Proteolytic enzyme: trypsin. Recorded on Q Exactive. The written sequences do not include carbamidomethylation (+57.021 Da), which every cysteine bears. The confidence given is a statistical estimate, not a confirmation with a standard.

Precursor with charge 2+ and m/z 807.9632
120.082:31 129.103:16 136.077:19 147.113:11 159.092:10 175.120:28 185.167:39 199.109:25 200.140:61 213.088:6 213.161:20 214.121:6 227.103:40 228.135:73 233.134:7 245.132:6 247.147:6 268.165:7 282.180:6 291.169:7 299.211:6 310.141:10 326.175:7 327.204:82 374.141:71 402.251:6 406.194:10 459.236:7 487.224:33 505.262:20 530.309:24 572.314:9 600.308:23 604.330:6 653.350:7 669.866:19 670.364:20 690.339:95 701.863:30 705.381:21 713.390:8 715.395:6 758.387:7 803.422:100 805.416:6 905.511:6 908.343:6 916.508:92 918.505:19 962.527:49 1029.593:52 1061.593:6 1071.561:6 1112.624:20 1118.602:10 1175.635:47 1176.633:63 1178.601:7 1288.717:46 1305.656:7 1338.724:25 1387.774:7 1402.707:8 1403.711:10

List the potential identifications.
NLVLGGVGSITVVDGSK
ID confidence: 99%

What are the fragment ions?
147.11 is y1 +K, 291.17 is y3 +GS, 406.19 is y4 +D, 505.26 is y5 +V, 604.33 is y6 +V, 705.38 is y7 +T, 905.51 is y9 +SI, 962.53 is y10 +G, 1061.59 is y11 +V, 1118.60 is y12 +G, 1175.64 is y13 +G, 1288.72 is y14 +L, 1387.77 is y15 +V, 228.14 is b2 +NL, 327.20 is b3 +V, 129.10 is y1-H2O, 200.14 is a2, 299.21 is a3, 214.12 is internal-GGV, 1176.63 is y13 13C

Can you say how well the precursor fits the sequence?
theoretical_mz=807.9567; error=+8.1 ppm.

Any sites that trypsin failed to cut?
No site was missed.